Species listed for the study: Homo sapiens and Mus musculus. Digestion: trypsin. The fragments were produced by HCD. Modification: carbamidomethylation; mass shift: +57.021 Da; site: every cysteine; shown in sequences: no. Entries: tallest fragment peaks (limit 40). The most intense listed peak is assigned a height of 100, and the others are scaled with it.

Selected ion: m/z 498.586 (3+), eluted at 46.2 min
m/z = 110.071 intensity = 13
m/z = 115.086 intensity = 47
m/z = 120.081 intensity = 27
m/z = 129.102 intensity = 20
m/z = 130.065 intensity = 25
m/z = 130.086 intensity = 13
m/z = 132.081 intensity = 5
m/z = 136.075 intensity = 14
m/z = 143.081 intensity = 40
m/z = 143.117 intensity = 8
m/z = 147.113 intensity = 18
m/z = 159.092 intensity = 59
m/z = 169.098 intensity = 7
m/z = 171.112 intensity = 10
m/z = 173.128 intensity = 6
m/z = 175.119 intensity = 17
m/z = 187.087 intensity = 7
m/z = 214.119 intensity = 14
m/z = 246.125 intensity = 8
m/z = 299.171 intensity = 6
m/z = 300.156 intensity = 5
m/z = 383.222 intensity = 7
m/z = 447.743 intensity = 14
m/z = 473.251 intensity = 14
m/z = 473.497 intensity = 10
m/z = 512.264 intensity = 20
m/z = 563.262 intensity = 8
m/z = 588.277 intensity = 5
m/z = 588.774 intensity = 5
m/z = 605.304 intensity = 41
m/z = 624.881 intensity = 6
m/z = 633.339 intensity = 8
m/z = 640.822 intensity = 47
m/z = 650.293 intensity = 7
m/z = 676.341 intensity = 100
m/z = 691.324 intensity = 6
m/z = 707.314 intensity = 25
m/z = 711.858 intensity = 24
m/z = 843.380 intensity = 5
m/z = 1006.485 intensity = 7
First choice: AAAAWEERFSSLR (99%)
Formula: C66H100N20O20
Monoisotopic mass: 1492.7423 Da
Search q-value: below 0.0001
What each peak is: a2+ (115.09), Imm-F (120.08), b2+ (143.08), Imm-W (159.09), y1+ (175.12), b3+ (214.12), y6++ (383.22), y7++ (447.74), y8++ (512.26), y9++ (605.30), y10++ (640.82), y11++ (676.34), y12++ (711.86)